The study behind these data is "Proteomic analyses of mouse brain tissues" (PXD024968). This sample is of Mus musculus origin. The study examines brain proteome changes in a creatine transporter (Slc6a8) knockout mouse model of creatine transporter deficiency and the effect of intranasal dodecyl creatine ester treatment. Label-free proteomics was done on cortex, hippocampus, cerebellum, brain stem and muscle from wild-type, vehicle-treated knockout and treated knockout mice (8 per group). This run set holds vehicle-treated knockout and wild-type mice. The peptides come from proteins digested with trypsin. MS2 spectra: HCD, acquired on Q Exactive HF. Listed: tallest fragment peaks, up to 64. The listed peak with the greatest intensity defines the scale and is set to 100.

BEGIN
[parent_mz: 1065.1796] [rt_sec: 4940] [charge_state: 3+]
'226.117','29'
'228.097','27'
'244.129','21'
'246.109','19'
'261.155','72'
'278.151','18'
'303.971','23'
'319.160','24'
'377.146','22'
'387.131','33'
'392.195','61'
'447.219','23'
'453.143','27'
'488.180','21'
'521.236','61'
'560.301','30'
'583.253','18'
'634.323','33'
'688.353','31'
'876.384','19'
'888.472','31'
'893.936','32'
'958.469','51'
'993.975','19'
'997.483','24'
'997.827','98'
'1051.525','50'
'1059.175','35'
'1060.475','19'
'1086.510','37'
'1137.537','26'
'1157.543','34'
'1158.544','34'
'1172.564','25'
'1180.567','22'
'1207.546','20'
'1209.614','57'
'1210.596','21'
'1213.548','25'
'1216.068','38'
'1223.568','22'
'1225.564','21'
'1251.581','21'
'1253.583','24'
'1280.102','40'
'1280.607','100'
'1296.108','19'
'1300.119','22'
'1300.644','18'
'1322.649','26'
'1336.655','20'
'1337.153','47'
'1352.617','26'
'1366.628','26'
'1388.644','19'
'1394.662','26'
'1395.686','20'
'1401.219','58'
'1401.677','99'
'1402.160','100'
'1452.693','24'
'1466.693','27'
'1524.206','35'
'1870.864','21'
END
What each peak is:
b24++ isotope 1280.607
y2 261.155
y3 392.195
y4 521.236
b16++ 958.469
b25++ isotope 1337.153
b24++ 1280.102
b23++ 1216.068
b20++ 1086.510
p-NH3+++ 1059.175
y5 634.323
b15++ 893.936
b27++ 1466.693
b10 1172.564
b22++ 1180.567
y2-NH3 244.129
b23-NH3++ 1207.546
y25++ 1395.686
b25++ 1336.655
b12 1388.644
b17++ 993.975
Likeliest peptide: SDLSRELEEISERLEEAGGATSAQIEMNK picked at isotope +1
Confidence in the match: 45%
Runners-up: SDLSRELEEISERLEEAGGATSAQ(deam)IEMNK (prob. 45%)
A deamidated peptide is hard to tell from a heavier isotope of the unmodified one.
Measured neutral mass: 3192.517 Da (M+1 peak)